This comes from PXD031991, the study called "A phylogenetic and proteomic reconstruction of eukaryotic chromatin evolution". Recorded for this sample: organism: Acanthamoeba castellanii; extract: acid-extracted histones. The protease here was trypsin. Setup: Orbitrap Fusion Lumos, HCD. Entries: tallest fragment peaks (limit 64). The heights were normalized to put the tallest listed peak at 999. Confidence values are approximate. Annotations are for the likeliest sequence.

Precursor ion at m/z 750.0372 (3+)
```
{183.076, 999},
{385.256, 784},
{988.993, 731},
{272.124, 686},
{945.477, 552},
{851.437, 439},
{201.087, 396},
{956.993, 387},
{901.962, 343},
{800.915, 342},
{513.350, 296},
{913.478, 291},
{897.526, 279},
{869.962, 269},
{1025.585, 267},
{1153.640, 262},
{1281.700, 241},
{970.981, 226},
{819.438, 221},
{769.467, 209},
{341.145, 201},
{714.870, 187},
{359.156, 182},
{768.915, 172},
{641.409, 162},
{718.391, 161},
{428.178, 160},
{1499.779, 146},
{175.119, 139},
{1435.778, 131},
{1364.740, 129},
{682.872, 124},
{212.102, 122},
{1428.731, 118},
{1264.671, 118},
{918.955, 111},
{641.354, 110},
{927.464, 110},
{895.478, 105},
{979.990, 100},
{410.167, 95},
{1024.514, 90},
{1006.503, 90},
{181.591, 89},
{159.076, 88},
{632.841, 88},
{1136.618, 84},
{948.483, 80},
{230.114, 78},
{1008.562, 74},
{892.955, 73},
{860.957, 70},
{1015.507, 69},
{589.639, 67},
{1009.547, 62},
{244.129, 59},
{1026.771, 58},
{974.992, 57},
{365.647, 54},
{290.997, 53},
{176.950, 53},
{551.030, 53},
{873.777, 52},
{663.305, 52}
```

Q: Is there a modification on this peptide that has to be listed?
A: Yes, record acetylation on the N-terminus and oxidation on M10.

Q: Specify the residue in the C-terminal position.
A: Arginine [R].

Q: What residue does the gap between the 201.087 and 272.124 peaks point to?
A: The gap equals 71.037 and corresponds to alanine (A), which has a residue mass of 71.037.

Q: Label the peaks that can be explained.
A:
ion	m/z
y1 +R	175.12
y3 +PI	385.26
y4 +K	513.35
y5 +Q	641.41
y6 +Q	769.47
y7 +Q	897.53
y8 +Q	1025.59
y9 +Q	1153.64
y10 +Q	1281.70
y10++	641.35
y11 +M(ox)	1428.73
y11++	714.87
y12 +A	1499.78
y13++ +T	800.92
y14++ +T	851.44
y15++ +T	901.96
y16++ +S	945.48
y17++ +S	988.99
y18++ +A	1024.51
b2 +(ac)-SA	201.09
b3 +A	272.12
b4 +S	359.16
y8-NH3	1008.56
y9-NH3	1136.62
y10-NH3	1264.67
y10-NH3++	632.84
y11-CH4SO	1364.74
y11-CH4SO++	682.87
y12-CH4SO	1435.78
y13-CH4SO++	768.92
y14-CH4SO++	819.44
y15-CH4SO++	869.96
y15-H2O++	892.96
y16-CH4SO++	913.48
y17-CH4SO++	956.99
y17-H2O++	979.99
y18-H2O++	1015.51
b2-H2O	183.08
b4-H2O	341.15
b5-H2O	428.18
a3	244.13
int AS	159.08
int AAS-H2O	212.10
int AAS	230.11

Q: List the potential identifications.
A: (ac)-SAASSTTTAM(ox)QQQQQQKPIR
Probability: 99%
Next best: nothing close